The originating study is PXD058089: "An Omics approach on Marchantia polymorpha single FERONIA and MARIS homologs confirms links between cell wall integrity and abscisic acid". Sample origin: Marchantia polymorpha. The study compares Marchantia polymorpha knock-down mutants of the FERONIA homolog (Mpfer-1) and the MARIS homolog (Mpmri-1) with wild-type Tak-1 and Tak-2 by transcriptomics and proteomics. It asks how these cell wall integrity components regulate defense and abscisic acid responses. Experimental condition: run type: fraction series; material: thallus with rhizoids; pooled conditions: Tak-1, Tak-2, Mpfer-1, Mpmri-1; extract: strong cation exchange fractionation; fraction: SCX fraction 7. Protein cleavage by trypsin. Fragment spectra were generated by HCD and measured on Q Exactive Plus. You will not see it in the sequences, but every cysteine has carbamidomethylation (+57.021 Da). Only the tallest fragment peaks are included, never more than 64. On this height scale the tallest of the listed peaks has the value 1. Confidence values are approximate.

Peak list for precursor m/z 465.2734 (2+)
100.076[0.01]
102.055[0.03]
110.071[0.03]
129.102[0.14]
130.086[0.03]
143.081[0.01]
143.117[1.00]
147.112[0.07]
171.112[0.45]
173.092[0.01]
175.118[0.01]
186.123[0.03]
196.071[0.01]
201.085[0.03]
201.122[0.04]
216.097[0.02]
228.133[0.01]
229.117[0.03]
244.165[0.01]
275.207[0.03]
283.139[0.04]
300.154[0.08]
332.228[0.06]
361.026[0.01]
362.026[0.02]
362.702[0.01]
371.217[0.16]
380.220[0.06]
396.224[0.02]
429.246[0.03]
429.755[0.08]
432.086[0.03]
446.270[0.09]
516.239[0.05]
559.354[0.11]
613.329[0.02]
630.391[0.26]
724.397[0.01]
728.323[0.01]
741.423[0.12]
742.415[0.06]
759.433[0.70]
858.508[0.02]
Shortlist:
* AVEALNGKK (prob. 99%)
Calculated monoisotopic mass: 928.5342 Da
Mass error: -2.1 ppm
Intensity explained: 90%
Cleavages seen: 8 of 8
Measured neutral mass: 928.532 Da
Residues the ladder does not order: none
Ion assignments:
102.06: imm. E
129.10: y1-18
130.09: y1-17
143.12: a2
147.11: y1
171.11: b2
173.09: EA-28 internal
186.12: GK internal
201.09: EA internal
201.12: VE-28 internal
228.13: LN internal
229.12: VE internal
275.21: y2
300.15: b3
332.23: y3
371.22: y7-18(2+)
380.22: y7(2+)
429.25: y4-17
429.76: y8(2+)
446.27: y4
559.35: y5
630.39: y6
741.42: y7-18
759.43: y7
858.51: y8